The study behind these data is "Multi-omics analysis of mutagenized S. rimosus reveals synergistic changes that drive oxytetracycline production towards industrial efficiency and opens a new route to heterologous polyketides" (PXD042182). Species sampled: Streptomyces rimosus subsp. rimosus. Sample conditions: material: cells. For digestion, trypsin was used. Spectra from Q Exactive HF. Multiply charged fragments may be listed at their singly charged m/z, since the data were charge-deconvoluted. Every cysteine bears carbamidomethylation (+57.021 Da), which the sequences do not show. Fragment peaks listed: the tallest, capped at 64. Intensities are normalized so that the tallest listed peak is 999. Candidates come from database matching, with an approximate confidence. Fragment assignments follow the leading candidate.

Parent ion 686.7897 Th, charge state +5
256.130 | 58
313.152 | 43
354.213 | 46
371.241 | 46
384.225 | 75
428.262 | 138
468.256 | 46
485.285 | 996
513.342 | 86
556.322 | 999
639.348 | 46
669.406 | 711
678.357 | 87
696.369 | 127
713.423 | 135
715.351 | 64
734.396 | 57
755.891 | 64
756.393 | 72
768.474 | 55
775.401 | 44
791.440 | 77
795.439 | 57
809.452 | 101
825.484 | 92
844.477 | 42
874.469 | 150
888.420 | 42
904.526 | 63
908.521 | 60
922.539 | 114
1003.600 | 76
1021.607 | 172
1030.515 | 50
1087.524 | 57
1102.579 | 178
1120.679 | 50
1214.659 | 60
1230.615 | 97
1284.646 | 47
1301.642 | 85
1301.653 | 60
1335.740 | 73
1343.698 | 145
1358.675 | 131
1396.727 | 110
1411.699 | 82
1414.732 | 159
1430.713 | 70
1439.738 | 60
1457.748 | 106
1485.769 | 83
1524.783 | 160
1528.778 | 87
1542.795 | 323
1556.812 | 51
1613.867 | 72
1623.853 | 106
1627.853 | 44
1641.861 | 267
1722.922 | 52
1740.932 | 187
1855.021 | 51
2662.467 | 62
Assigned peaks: {"y3 +PVR": 371.241, "y4 +G": 428.262, "y5 +G": 485.285, "y6 +A": 556.322, "y7 +I": 669.406, "y8 +V": 768.474, "y15": 1335.740, "b12": 1214.659, "b13 +E": 1343.698, "b14 +A": 1414.732, "b15 +A": 1485.769, "b16 +G": 1542.795, "b17 +V": 1641.861, "b18 +V": 1740.932, "b28": 2662.467, "y3-NH3": 354.213, "y5-NH3": 468.256, "b14-H2O": 1396.727, "b16-H2O": 1524.783, "b17-H2O": 1623.853, "b18-H2O": 1722.922, "a17": 1613.867, "internal PAS": 256.130, "internal ASPG": 313.152, "internal KPAS": 384.225}
Best match: IAGTIPHPIQGEEAAGVVLLKPASPGTGVIAGGPVR [probable, 90%]
Chemical formula: C154H257N43O45; Theoretical neutral mass: 3428.9144 Da; Cleavages seen: 14 of 35; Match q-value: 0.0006; Species: Streptomyces rimosus; Precursor neutral mass: 3428.912 Da